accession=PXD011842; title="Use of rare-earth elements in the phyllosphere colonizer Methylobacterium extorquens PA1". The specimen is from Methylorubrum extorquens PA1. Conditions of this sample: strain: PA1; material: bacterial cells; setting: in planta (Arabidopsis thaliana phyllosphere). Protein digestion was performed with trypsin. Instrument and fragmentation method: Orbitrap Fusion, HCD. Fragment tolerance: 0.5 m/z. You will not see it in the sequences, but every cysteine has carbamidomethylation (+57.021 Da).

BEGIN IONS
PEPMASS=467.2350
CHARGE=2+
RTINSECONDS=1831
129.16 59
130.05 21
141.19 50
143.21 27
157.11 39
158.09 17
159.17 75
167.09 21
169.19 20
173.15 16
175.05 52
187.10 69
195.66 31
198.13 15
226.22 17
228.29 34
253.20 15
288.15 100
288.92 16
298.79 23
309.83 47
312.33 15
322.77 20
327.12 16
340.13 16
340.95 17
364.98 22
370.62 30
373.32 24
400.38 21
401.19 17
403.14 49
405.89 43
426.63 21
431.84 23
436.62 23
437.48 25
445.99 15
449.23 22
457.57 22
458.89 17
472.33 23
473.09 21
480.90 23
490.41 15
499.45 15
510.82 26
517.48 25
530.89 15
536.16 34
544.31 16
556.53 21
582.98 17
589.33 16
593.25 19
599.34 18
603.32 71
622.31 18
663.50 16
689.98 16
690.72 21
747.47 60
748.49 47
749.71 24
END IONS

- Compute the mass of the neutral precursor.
  932.455 Da. Working: subtract the proton mass 1.00728 from the m/z, then multiply by 2.

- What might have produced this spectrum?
  ADGSSLDLR, 99%

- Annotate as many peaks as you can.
  175.05: y1+ +R, 288.15: y2+ +L, 403.14: y3+ +D, 603.32: y5+ +SL, 747.47: y7+ +GS, 431.84: y8++ +D, 187.10: b2+ +AD, 157.11: y1-H2O+, 159.17: a2+

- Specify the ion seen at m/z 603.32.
  The identity of the m/z 603.32 peak is y5+: the last 5 residues (SLDLR), charge 1+.